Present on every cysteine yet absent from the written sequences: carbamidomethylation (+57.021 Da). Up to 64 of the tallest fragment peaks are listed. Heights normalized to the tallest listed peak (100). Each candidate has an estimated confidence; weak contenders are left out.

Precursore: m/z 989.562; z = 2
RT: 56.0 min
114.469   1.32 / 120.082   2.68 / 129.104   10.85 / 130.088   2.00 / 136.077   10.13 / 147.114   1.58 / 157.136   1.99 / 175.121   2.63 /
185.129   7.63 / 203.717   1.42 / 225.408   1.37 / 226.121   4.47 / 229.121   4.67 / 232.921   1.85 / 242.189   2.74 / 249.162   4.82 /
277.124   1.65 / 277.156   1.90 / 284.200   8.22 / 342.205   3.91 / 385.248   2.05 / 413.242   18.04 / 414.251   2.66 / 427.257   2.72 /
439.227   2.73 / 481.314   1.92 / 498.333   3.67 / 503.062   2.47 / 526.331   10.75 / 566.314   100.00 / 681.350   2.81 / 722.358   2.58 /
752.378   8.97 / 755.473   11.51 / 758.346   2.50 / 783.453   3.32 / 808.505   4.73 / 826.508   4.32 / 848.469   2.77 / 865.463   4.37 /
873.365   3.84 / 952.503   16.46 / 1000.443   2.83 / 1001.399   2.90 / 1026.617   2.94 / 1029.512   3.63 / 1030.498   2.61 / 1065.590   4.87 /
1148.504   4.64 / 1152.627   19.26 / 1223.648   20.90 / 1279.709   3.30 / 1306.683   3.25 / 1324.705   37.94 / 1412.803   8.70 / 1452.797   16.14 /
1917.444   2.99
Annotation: y1 (175.121), y4 (566.314), y5 (681.350), y6 (752.378), y7 (865.463), y8 (952.503), y9 (1065.590), y10 (1152.627), y11 (1223.648), y12 (1324.705), y13 (1452.797), b3 (284.200), b5 (526.331), b7 (755.473), b8 (826.508), b10 (1026.617), b14 (1412.803), y12-H2O (1306.683), b8-H2O (808.505), a5 (498.333), IA-CO internal (157.136), IA internal (185.129), ISIA internal (385.248), LGLE internal (413.242), Imm-F (120.082)
Putative IDs: {"LLGLEKTASISIADPFFR": "probable", "LLGELKTASISIADPFFR": "outside chance"}
Two adjacent residues could be the other way round.
Monoisotopic mass: 1977.0935 Da
Matched intensity: 76%
Observed mass: 1977.109 Da

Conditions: The biological source of the sample is Homo sapiens. Fragmentation mode: HCD.